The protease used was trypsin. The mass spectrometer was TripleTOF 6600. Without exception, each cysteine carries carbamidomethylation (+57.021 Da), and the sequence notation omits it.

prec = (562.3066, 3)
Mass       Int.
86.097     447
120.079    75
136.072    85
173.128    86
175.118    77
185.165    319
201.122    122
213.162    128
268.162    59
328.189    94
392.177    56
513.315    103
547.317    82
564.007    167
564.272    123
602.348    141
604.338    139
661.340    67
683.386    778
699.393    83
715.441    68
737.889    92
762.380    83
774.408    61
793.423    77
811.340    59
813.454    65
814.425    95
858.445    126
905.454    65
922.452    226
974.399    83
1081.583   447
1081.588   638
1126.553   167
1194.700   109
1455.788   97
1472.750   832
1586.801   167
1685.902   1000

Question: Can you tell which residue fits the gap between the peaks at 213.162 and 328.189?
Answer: With a residue mass of 115.027, aspartate (D) matches the gap of 115.027.

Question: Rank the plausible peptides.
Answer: VLDYLPGLMPADKPR
How sure: confident

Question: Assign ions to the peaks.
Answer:
y(13)	1472.750
y(6)	683.386
y(10)	1081.583
imm(L/I)	86.097
a(2)	185.165
b(5)	604.338
b(2)	213.162
y(7)	814.425
b(3)	328.189
y(14)²⁺	793.423
y(1)	175.118

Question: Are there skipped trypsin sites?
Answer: No.

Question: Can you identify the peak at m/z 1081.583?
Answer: m/z 1081.583 is due to y(10), that is, the last 10 residues (PGLMPADKPR), charge 1+.

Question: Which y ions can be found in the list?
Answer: y1, y6, y7, y10, y13 and y14.

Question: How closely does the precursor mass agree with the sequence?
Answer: theoretical_mz=562.3079; error=-2.3 ppm.